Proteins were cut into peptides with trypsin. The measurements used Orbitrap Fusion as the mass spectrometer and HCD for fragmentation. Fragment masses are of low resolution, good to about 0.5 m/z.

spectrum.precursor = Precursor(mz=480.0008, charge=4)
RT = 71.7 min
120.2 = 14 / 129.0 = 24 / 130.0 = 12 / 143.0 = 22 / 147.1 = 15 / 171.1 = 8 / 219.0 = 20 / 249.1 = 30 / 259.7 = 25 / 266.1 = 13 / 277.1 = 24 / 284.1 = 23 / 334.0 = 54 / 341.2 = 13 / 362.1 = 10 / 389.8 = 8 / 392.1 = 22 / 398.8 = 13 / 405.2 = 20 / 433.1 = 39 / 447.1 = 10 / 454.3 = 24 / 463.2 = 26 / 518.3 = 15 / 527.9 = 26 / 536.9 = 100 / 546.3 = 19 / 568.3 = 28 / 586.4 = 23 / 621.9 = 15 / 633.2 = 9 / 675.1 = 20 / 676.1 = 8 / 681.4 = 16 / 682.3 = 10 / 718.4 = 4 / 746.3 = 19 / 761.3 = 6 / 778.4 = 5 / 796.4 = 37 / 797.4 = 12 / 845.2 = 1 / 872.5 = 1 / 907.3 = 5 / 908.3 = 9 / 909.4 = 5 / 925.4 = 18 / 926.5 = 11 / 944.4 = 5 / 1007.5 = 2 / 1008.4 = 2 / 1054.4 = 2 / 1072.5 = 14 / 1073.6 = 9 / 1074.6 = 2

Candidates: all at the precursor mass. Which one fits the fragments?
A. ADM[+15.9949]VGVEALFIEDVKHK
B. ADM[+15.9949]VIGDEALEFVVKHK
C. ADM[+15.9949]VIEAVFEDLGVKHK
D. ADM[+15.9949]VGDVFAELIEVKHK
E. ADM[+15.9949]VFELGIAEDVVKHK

The answer is C.

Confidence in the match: secure
Peak annotations:
120.2 imm F
129.0 y1-H2O
147.1 y1
266.1 y2-H2O
284.1 y2
334.0 b3
341.2 y6^2
398.8 y7^2
405.2 a4
433.1 b4
454.3 y8-H2O^2
463.2 y8^2
518.3 a5
527.9 y9-H2O^2
536.9 y9^2
546.3 b5
568.3 y5
586.4 y10^2
621.9 y11^2
675.1 b6 or b12^2
681.4 y6
682.3 y6+i
718.4 a7
746.3 b7
778.4 y7-H2O
796.4 y7
797.4 y7+i
925.4 y8
926.5 y8+i
1072.5 y9
1073.6 y9+i